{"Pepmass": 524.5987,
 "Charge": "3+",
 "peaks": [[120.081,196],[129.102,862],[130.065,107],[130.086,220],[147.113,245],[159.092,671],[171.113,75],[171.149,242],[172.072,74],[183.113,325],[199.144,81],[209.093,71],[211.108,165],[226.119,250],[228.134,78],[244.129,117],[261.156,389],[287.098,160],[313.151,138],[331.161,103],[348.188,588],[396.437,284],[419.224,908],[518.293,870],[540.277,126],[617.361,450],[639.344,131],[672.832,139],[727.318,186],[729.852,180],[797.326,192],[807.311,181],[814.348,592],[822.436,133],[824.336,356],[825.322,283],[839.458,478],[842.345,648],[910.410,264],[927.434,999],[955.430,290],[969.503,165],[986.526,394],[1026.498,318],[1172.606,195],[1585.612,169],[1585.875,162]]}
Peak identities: none made
Likeliest peptide: no reliable match

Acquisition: Species: Rattus norvegicus. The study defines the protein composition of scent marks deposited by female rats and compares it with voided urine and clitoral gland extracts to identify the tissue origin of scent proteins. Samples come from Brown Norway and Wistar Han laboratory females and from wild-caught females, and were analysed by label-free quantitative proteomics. The sample: method: nanoLC-MS/MS, data-dependent acquisition, label-free. Proteolysis was carried out with trypsin.